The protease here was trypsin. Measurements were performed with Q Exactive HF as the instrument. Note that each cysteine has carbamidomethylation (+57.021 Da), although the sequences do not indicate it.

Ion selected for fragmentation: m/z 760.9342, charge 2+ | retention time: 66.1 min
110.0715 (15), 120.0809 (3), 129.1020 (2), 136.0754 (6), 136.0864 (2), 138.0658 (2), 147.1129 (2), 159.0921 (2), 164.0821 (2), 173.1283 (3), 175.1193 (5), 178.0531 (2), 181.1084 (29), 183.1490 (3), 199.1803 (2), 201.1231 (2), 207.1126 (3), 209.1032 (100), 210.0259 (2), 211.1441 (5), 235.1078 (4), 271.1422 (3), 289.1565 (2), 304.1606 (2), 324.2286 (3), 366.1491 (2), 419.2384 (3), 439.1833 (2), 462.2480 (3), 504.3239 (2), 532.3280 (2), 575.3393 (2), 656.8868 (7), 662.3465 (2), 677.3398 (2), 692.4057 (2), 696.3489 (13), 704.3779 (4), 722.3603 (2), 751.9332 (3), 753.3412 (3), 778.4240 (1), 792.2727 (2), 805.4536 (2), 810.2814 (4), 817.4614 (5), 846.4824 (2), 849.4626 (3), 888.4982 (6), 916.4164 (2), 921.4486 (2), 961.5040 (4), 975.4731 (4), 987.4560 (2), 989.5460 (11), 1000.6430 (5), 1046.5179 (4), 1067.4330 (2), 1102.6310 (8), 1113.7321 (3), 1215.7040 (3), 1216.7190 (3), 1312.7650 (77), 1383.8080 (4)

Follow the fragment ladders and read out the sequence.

The precursor ion (m/z 760.9342, charge 2+) has a neutral mass of 1519.854 Da.

The y series is read from the C-terminus and starts from water plus a proton (19.018):
y1 175.1193: +156.1015 = R
y 462.2480: +287.1287 = a gap, perhaps M + R, or T + W
y 575.3393: +113.0913 = L/I
y 704.3779: +129.0386 = E
y 817.4614: +113.0835 = L/I
y 888.4982: +71.0368 = A
y 989.5460: +101.0478 = T
y 1102.6310: +113.0850 = L/I
y 1312.7650: +210.1340 = a gap, perhaps L/I + P
y 1383.8080: +71.0430 = A
Remaining mass between the last y ion and MH+: 137.05 = H

Series: b; read from: N-terminus; start: a proton (1.007):
b2 209.1032: +208.0959 = a gap, perhaps A + H
b4 419.2384: +210.1352 = a gap, perhaps L/I + P
b5 532.3280: +113.0896 = L/I
b 1215.7040: +683.3760 = a gap (residues unknown)
Subtracting water and the last b ion from MH+: 287.15 = a gap, perhaps M + R, or T + W

b 1215.7040 plus y 462.2480 differs from the neutral mass plus two protons by 156.08 = a gap, perhaps R, or G + V
b 1215.7040 plus y 175.1193 differs from the neutral mass plus two protons by 131.05 = M

The steps fix HA[210.1352 Da]LTALEL[156.08 Da]MR, where a mass stands for residues that they leave open. L is written for L/I.

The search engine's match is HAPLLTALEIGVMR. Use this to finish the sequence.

210.1352 Da is PL, whose residues add up to 210.137.
156.08 Da is GV, whose residues add up to 156.090.
Calculated mass 1519.854 Da; observed 1519.854 Da.

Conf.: 99%
Fragment matches:
175.1193  y(1)
462.2480  y(4)
575.3393  y(5)
704.3779  y(6)
817.4614  y(7)
888.4982  y(8)
989.5460  y(9)
1102.6310  y(10)
1312.7650  y(12)
656.8868  y(12)(2+)
1383.8080  y(13)
692.4057  y(13)(2+)
209.1032  b(2)
419.2384  b(4)
532.3280  b(5)
1215.7040  b(12)
181.1084  a(2)
751.9332  prec-H2O(2+)
183.1490  int(PL-CO)
211.1441  int(PL)
324.2286  int(PLL)
110.0715  imm H